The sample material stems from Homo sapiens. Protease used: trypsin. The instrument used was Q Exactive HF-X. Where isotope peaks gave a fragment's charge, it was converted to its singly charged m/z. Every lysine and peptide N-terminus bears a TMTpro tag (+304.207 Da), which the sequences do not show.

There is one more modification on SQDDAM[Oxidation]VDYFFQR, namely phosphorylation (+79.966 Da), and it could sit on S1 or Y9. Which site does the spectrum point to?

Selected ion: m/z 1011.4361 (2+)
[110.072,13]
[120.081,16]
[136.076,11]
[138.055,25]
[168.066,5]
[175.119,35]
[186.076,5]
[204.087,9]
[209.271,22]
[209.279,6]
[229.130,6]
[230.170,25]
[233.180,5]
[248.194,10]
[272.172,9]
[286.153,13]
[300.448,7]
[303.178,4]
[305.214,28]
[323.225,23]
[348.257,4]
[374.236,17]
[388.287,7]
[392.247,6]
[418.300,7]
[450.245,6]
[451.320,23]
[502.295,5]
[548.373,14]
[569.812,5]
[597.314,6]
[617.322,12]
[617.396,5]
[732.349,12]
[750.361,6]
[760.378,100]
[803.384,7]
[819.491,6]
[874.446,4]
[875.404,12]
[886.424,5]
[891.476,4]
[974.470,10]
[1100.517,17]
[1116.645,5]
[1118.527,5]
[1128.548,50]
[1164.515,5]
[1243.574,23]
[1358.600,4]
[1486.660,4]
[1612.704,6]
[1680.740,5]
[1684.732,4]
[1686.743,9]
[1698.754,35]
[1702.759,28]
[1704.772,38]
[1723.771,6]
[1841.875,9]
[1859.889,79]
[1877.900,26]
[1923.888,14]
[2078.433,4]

The position is S1, as in S[Phospho]QDDAM[Oxidation]VDYFFQR. Checked against y5 at 760.378, y6 at 875.404 and y7 at 974.470: S1 fits, no fit for Y9.

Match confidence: 99%
Interpreted peaks: 175.119 [y1], 303.178 [y2], 450.245 [y3], 597.314 [y4], 760.378 [y5], 875.404 [y6], 974.470 [y7], 286.153 [y2-NH3], 1128.548 [y9-CH4SO], 1243.574 [y10-CH4SO], 1358.600 [y11-CH4SO], 1486.660 [y12-CH4SO], 502.295 [b2-H3PO4], 617.322 [b3-H3PO4], 732.349 [b4-H3PO4], 803.384 [b5-H3PO4], 1164.515 [b8-H3PO4], 120.081 [immonium F], 136.076 [immonium Y], 305.214 [whole tag]